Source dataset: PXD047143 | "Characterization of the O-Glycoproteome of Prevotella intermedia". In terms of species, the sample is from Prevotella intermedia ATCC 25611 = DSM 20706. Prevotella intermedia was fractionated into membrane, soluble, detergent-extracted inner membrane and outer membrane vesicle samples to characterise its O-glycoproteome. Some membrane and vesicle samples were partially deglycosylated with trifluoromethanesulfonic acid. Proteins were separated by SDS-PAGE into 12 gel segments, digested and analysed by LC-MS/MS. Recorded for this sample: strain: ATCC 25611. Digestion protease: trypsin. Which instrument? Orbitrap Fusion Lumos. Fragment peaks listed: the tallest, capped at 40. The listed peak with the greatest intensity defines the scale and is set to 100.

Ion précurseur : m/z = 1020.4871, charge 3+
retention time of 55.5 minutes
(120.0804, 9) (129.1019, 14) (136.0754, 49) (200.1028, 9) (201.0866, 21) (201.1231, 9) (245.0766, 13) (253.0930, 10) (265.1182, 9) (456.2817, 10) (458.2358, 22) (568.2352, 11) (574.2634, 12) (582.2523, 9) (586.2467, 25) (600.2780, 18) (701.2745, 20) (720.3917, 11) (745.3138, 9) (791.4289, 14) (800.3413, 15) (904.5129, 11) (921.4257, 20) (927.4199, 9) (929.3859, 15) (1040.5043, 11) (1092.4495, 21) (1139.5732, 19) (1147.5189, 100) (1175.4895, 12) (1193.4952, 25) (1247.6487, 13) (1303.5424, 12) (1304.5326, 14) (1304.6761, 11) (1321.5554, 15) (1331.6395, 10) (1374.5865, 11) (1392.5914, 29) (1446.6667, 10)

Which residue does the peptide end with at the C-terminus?
Alanine [A].

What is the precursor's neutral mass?
Using (m/z − 1.00728) × 3, the mass is 3058.439 Da.

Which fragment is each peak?
mz,ion
586.2467,y5
701.2745,y6 +N[+0.9840]
800.3413,y7 +V
929.3859,y8 +E
1092.4495,y9 +Y
1193.4952,y10 +T
1321.5554,y11 +Q
1392.5914,y12 +A
456.2817,b4
720.3917,b6 +TY
791.4289,b7 +A
904.5129,b8 +L
1247.6487,b11 +DEV
1304.6761,b12 +G
201.0866,y2-H2O
568.2352,y5-H2O
1175.4895,y10-H2O
1303.5424,y11-H2O
1304.5326,y11-NH3
1374.5865,y12-H2O
200.1028,internal-AQ
201.1231,internal-SI
245.0766,internal-DE
253.0930,internal-N[+0.9840]H
265.1182,internal-TY
136.0754,immonium Y

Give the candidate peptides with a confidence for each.
VDKLTYALDEVGYSIAQTYEVN[+0.9840]HTEEA
Match probability: 0.99

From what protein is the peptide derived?
MotA/TolQ/ExbB proton channel family protein (CLI71_07610, A0A0H5B5E1), residues 253 to 279; the same sequence is also encoded elsewhere (other genes: 1).

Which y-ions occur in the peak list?
y5, y6, y7, y8, y9, y10, y11 and y12.

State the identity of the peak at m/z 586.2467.
What appears at m/z 586.2467 is y5, namely the last 5 residues (HTEEA), charge 1+.